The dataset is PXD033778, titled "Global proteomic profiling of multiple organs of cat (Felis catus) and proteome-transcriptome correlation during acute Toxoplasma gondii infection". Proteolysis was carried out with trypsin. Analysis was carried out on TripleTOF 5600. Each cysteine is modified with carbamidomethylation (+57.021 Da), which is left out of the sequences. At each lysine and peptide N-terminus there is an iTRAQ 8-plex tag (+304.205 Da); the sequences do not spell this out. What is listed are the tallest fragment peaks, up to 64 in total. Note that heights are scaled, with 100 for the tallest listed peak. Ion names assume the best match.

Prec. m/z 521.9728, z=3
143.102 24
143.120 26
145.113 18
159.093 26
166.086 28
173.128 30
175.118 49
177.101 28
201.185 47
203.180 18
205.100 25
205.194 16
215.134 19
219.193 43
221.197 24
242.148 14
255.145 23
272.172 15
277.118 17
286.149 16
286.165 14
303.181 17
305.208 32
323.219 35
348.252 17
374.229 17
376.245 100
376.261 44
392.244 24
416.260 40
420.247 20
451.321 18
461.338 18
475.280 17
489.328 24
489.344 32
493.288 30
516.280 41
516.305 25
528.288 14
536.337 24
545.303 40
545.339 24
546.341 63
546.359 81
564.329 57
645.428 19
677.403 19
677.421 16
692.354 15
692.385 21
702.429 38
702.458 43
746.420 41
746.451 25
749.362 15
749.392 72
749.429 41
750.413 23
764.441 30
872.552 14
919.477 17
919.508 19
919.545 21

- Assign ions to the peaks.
  175.12 (y1+ +R), 303.18 (y2+ +Q), 416.26 (y3+ +L), 545.30 (y4+ +E), 692.39 (y5+ +F), 749.39 (y6+ +G), 919.51 (y8+ +GL), 376.25 (b1+ +A), 489.33 (b2+ +L), 546.36 (b3+ +G), 645.43 (b4+ +V), 702.46 (b5+ +G), 872.55 (b7+ +LG), 286.15 (y2-NH3+), 528.29 (y4-NH3+), 348.25 (a1+), 461.34 (a2+), 516.31 (parent-NH3+++)

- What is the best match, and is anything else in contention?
  ALGVGLGFELQR
Certainty: 99%
Other candidates: -

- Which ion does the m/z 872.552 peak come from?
  It is b7+ at m/z 872.552: the first 7 residues (ALGVGLG), charge 1+.